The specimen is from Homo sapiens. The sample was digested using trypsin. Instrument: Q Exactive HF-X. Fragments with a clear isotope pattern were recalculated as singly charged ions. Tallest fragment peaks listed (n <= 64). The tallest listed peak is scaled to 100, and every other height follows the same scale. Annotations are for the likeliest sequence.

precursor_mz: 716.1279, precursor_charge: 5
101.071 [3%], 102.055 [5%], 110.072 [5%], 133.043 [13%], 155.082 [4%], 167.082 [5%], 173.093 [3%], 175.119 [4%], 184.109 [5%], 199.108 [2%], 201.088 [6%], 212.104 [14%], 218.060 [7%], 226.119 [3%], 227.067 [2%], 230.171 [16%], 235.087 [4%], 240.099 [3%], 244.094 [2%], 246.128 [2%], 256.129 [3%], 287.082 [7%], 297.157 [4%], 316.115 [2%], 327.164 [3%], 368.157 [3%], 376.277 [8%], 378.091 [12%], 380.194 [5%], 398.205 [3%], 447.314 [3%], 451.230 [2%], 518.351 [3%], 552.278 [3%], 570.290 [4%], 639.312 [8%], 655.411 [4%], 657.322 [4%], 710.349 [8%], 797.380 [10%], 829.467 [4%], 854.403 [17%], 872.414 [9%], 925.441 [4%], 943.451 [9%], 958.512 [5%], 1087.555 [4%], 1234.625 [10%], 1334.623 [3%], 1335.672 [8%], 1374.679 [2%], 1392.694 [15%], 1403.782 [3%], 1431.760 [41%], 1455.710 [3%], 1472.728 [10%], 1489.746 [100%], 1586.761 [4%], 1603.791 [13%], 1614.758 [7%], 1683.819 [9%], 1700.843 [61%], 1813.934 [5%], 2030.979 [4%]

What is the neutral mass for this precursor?
That works out to 3575.603 Da: (m/z − 1.00728) × 5.

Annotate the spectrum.
- immonium E, 102.055
- immonium H, 110.072
- immonium C(cam), 133.043
- PG internal, 155.082
- AT internal, 173.093
- PN-28 internal, 184.109
- b(2), 199.108
- AE internal, 201.088
- PN internal, 212.104
- C(+57.02)G internal, 218.060
- PGA internal, 226.119
- whole tag, 230.171
- DGA internal, 244.094
- b(3), 256.129
- PGAA internal, 297.157
- AED internal, 316.115
- b(4), 327.164
- y(1), 376.277
- C(+57.02)GC(+57.02) internal, 378.091
- b(5)-18, 380.194
- b(5), 398.205
- b(7)-18, 552.278
- b(7), 570.290
- b(8)-18, 639.312
- b(8), 657.322
- b(9)-18, 710.349
- b(10)-18, 797.380
- y(4), 829.467
- b(11)-18, 854.403
- b(11), 872.414
- b(12)-18, 925.441
- b(12), 943.451
- y(5), 958.512
- y(6), 1087.555
- y(7), 1234.625
- y(8), 1335.672
- y(9)-18, 1374.679
- y(9), 1392.694
- y(10)-17, 1472.728
- y(10), 1489.746
- y(11)-17, 1586.761
- y(11), 1603.791
- y(12)-17, 1683.819
- y(12), 1700.843
- y(13), 1813.934
- y(15), 2030.979

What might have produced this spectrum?
TPGAATASASGAAEDGAC(+57.02)GC(+57.02)LPNPGTFEEC(+57.02)HRK(+229.16)
Confidence in the match: 0.99
Other candidates: none found